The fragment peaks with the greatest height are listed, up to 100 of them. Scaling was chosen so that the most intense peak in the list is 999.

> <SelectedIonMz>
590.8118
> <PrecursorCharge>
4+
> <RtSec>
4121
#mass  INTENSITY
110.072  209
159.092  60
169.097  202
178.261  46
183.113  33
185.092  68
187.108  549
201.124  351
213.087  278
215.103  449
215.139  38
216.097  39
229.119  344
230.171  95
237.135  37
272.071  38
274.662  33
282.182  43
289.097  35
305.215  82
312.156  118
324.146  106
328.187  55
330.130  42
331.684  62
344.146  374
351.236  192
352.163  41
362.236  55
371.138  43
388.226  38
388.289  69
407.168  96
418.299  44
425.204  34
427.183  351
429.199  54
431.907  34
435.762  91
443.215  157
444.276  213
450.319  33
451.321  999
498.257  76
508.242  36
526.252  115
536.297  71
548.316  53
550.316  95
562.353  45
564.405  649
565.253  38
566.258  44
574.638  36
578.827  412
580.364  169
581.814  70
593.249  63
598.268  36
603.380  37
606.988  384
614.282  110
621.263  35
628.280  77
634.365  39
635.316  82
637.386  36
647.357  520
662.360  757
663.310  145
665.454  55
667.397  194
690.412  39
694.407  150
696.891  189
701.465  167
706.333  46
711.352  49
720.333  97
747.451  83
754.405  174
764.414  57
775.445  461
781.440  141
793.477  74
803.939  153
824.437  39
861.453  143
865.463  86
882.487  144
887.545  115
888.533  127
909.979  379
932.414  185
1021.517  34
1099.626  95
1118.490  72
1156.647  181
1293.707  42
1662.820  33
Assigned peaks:
mz,ion
451.321,y1 +K[+304.2071]
564.405,y2 +L
701.465,y3 +H
351.236,y3 2+
887.545,y4 +W
444.276,y4 2+
1099.626,y6 +PD
550.316,y6 2+
1156.647,y7 +G
578.827,y7 2+
1293.707,y8 +H
647.357,y8 2+
431.907,y8 3+
696.891,y9 2+ +V
754.405,y10 2+ +D
803.939,y11 2+ +V
536.297,y11 3+
861.453,y12 2+ +D
574.638,y12 3+
909.979,y13 2+ +P
606.988,y13 3+
215.103,b2 +VD
328.187,b3 +I
443.215,b4 +D
435.762,y4-NH3 2+
425.204,b4-H2O
187.108,a2
185.092,int PD-CO
201.124,int DI-CO
213.087,int PD
229.119,int DI
237.135,int VH
312.156,int DVP
324.146,int WH
330.130,int DVD
344.146,int DID
352.163,int DVH
407.168,int HGPD
427.183,int DVPD
429.199,int DVDV
526.252,int PDVDV
663.310,int PDVDVH
110.072,immonium H
159.092,immonium W
305.215,tag ion
Call: VDIDVPDVDVHGPDWHLK[+304.2071]
Reliability: secure
Runners-up: nothing close
Mods: a TMTpro tag on K18 | Elemental formula: C101[13C]7H163N25[15N]2O32 | Calculated mass: 2359.2133 Da | Precursor mass error: +2.0 ppm | Explained intensity: 66% | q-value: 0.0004 | Protein match: AHNAK nucleoprotein (Ahnak, E9Q616) | Protein's organism: Mus musculus | Order taken from the database: V1-D2, P13-D14

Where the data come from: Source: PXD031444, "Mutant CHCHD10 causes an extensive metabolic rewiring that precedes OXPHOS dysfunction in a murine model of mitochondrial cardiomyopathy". Sample: Mus musculus. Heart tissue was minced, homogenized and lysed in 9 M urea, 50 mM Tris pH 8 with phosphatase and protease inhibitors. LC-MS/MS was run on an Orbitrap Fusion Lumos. Experimental condition: material: heart. The digesting enzyme was trypsin. Mass spectrometer Orbitrap Fusion Lumos, fragmentation HCD.